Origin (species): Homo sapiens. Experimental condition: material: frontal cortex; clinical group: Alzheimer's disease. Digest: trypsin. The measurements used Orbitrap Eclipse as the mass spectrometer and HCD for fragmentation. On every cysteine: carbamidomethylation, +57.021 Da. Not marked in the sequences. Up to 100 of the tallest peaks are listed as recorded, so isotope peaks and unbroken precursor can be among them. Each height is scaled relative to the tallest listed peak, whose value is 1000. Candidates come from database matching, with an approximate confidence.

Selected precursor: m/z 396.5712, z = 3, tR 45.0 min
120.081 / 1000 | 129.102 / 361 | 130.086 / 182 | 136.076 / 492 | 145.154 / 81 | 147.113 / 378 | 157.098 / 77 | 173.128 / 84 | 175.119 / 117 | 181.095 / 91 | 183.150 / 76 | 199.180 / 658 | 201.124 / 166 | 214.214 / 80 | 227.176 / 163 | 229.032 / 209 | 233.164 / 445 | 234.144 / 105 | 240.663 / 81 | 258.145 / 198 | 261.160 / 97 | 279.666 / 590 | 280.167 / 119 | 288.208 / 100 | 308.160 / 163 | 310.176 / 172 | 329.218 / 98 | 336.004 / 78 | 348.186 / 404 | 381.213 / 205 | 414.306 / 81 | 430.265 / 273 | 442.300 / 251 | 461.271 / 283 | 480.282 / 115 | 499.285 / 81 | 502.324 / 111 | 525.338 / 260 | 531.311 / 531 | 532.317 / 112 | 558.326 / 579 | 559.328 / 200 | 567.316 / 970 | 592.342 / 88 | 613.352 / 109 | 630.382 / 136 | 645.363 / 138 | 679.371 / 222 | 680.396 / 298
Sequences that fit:
1. KLSLTSPLNSK: 99%
Modifications: none
Intensity explained: 36%
Protein: Ras-specific guanine nucleotide-releasing factor 2 (RASGRF2, O14827)
Residues: 744-754
Protein's organism: Homo sapiens
Fragment assignments: y1 +K at 147.11 | y2 +S at 234.14 | y3 +N at 348.19 | y4 +L at 461.27 | y5 +P at 558.33 | y5++ at 279.67 | y6 +S at 645.36 | b3 +KLS at 329.22 | b4 +L at 442.30 | b6 +TS at 630.38 | y1-H2O at 129.10 | y1-NH3 at 130.09 | b5-H2O at 525.34 | b6-NH3 at 613.35 | a4 at 414.31 | y5++ 13C at 280.17 | y5 13C at 559.33